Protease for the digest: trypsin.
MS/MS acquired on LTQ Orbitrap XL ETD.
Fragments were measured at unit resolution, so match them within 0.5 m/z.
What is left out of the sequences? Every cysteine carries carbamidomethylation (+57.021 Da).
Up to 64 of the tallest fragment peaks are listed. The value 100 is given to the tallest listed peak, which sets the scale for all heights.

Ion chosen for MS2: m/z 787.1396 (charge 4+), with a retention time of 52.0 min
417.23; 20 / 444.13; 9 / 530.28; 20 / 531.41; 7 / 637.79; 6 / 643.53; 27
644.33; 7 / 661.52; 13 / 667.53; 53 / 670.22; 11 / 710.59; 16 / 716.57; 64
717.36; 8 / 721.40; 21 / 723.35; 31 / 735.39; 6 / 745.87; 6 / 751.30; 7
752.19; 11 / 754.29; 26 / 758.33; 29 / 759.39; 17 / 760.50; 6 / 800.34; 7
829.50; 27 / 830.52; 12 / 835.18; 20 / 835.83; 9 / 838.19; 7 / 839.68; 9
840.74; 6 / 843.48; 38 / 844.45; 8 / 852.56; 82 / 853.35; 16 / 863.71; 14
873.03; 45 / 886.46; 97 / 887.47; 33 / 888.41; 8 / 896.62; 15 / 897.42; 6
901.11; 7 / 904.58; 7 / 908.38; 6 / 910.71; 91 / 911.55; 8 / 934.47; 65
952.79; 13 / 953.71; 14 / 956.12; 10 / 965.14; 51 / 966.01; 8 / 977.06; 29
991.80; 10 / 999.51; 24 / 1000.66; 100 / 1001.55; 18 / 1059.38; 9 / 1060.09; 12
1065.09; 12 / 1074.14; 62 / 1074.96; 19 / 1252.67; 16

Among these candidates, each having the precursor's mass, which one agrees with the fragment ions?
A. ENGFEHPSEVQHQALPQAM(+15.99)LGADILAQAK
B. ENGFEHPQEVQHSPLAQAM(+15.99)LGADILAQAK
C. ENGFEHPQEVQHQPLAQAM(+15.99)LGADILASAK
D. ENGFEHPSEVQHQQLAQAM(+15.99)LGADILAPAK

Answer: A
Compare the matched b and y ions: 24 for A, 21 for B, 6 for C and 4 for D.

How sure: firm
Peak annotations:
417.23	y_4
530.28	y_5
643.53	y_6
758.33	y_7
829.50	y_8
886.46	y_9
999.51	y_10
1060.09	y_20++
852.56	b_15++
901.11	b_16++
965.14	b_17++
1000.66	b_18++
667.53	b_18+++
1074.14	b_19++
716.57	b_19+++
754.29	b_20+++
835.18	b_23+++
873.03	b_24+++
910.71	b_25+++
934.47	b_26+++
977.06	b_27+++
843.48	b_15-H2O++
956.12	b_17-H2O++
1065.09	b_19-H2O++
531.41	y_5 isotope
644.33	y_6 isotope
759.39	y_7 isotope
830.52	y_8 isotope
887.47	y_9 isotope